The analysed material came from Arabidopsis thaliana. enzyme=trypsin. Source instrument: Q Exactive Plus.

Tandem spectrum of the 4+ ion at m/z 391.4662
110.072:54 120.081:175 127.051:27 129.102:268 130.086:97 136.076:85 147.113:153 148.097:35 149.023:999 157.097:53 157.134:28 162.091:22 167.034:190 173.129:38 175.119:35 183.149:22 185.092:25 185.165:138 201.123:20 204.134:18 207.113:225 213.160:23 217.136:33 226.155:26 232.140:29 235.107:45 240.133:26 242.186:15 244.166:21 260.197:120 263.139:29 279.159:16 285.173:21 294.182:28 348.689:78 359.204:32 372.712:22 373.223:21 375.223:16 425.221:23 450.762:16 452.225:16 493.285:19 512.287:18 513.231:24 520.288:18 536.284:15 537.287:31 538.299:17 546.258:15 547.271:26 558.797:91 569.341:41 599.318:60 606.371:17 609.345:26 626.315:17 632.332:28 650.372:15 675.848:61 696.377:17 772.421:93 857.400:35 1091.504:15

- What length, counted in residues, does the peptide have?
  14 residues in total.

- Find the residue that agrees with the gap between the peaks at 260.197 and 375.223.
  Here the gap is 115.026, a match for aspartate (D) with its residue mass of 115.027.

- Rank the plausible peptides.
  * VISFSEKPKGDDLK 0.99

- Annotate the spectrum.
  imm F = 120.08, y1-H2O = 129.10, y1-NH3 = 130.09, y1 = 147.11, a2 = 185.17, b2 = 213.16, y2-H2O = 242.19, y2 = 260.20, y3 = 375.22, y8++ = 450.76, int(PKGDD) = 513.23, y5 = 547.27, y10++ = 558.80, int(PKGDDL) = 626.32, y11++ = 632.33, y12++ = 675.85, y7 = 772.42

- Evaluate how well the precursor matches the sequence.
  The theoretical m/z is 391.4661, which gives an error of +0.3 ppm.